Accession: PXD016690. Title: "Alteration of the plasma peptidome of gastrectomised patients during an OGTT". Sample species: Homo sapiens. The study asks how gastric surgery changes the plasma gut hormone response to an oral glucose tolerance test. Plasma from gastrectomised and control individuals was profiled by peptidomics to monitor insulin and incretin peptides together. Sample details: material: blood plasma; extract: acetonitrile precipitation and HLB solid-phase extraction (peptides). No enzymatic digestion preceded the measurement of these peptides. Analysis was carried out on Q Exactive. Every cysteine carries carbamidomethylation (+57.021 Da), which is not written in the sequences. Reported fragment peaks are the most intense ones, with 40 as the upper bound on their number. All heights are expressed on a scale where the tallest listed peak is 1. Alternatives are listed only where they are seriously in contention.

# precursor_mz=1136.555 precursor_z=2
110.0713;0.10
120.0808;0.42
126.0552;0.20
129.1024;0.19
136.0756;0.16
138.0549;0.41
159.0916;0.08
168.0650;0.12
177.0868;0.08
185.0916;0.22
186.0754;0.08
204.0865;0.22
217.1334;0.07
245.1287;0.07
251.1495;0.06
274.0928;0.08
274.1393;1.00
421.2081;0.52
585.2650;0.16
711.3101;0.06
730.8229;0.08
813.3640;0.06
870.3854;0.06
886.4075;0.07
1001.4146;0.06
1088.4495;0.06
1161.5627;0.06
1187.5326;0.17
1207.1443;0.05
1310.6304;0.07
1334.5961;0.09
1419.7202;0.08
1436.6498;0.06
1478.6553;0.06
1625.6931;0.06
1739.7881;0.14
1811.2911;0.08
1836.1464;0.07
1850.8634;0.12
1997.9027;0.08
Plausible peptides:
  HIYQGSEADSVFSGFLIFPSA 0.99
Mods: none; Elemental formula: C106H150N24O32; Monoisotopic mass: 2271.0848 Da; Intensity explained: 60%; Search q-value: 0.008; Source protein: Complement C1q subcomponent subunit A (C1QA, P02745); Residues: 225-245; Precursor neutral mass: 2271.095 Da
Matched peaks: H immonium (110.07) | F immonium (120.08) | Y immonium (136.08) | y2 (177.09) | PS internal (185.09) | FP-CO internal (217.13) | FP internal (245.13) | b2 (251.15) | y3 (274.14) | y4 (421.21) | b11-H2O^2 (585.27) | b13^2 (711.31) | b14-H2O^2 (730.82) | b15^2 (813.36) | b8 (886.41) | b10 (1088.45) | b11 (1187.53) | b12 (1334.60) | b14 (1478.66)